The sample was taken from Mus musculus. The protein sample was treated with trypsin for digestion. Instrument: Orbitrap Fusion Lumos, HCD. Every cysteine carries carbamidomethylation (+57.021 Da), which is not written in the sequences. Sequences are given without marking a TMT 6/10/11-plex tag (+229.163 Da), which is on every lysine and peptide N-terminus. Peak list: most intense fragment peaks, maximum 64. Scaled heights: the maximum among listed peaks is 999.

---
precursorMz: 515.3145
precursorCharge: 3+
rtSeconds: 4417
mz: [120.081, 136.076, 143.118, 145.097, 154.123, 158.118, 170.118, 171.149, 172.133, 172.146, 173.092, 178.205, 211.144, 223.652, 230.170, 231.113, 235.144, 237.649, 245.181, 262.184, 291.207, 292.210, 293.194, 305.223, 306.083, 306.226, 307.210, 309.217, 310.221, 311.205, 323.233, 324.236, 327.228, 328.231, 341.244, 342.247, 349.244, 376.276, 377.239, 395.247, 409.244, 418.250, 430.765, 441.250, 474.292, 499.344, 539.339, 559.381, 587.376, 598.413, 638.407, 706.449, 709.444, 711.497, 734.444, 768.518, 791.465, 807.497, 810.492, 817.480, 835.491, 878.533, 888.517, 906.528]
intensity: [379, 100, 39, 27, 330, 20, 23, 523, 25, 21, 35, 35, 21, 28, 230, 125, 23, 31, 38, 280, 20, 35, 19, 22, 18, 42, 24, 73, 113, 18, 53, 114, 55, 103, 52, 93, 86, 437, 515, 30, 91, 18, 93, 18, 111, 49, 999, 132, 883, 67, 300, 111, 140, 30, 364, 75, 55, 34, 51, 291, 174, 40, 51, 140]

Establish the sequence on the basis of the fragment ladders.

For the precursor at m/z 515.3145 in charge state 3+, the neutral mass is 1542.922 Da.

y series read C-terminus first; origin at water plus a proton (19.018):
y1 376.276: +357.258 = K(+229.16)
y2 539.339: +163.063 = Y
y3 638.407: +99.068 = V
y4 709.444: +71.037 = A
y5 810.492: +101.048 = T
From the end of the y ladder to the whole peptide (MH+): 733.44 = a gap that fits K(+229.16) + M(+15.99), after taking off the terminal +229.16 (order open)

The b series is read from the N-terminus and starts from a proton (1.007):
b1 377.239: +376.232 = F with the terminal +229.16
b2 474.292: +97.053 = P
b3 587.376: +113.084 = L/I
b4 734.444: +147.068 = F
b5 835.491: +101.047 = T
b6 906.528: +71.037 = A
From: last b ion; to: whole peptide (MH+ - H2O); difference: 619.39 = residues left unassigned

FPLFTAVYK, calculated mass 1542.922 Da, is the peptide that was matched. Note that the steps do not separate L from I.

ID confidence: 99%
Annotated peaks: 376.276 y1 | 539.339 y2 | 638.407 y3 | 709.444 y4 | 810.492 y5 | 377.239 b1 | 474.292 b2 | 587.376 b3 | 734.444 b4 | 835.491 b5 | 906.528 b6 | 817.480 b5-H2O | 888.517 b6-H2O | 349.244 a1 | 559.381 a3 | 706.449 a4 | 807.497 a5 | 878.533 a6 | 145.097 int(TA-CO) | 173.092 int(TA) | 211.144 int(PL) | 120.081 imm(F) | 136.076 imm(Y) | 230.170 cleaved tag